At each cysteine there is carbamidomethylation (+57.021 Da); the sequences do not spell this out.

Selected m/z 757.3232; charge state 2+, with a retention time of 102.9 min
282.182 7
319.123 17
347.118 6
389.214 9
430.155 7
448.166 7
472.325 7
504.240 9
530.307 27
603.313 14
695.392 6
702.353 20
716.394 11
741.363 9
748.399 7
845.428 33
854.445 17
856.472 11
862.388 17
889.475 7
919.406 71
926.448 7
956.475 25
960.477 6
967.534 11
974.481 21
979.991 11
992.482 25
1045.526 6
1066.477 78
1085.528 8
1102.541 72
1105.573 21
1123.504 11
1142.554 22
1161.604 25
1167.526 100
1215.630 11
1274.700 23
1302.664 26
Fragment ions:
| m/z | ion |
|---|---|
| 530.307 | y6 |
| 702.353 | y8 |
| 862.388 | y9 |
| 919.406 | y10 |
| 1066.477 | y11 |
| 1167.526 | y12 |
| 347.118 | b2 |
| 448.166 | b3 |
| 430.155 | b3-H2O |
| 319.123 | a2 |
Leading candidate: CWTFGCGDGGALGR
Estimated confidence: 90%
Calculated monoisotopic mass: 1512.6238 Da
Precursor error: +5.3 ppm
Matched intensity: 42%
Cleavages seen: 6 of 13
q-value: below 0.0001
Observed mass: 1512.632 Da
Order not fixed by the main ion series: C1-W2, G7-D8, G9-R14
Apparently also in the isolation window: LVSIGAEEIVDGNAK [z=2] - y4 389.214, y5 504.240, y6 603.313, y7 716.394, y9 974.481, y10 1045.526, y11 1102.541, y12 1215.630, y13 1302.664

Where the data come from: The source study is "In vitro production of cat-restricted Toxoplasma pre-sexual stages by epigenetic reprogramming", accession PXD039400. The study's record names Homo sapiens and Toxoplasma gondii RH. The sample: strain: RH AP2XII-1 mAID / AP2XI-2 mAID; material: infected human foreskin fibroblast cells; genotype: AP2XII-1 and AP2XI-2 conditional double knockdown (auxin-inducible degron); treatment: indole-3-acetic acid (AP2 depletion); time: 48 h; medium: DMEM with 10% fetal bovine serum. enzyme=trypsin. Spectra were acquired on Q Exactive HF.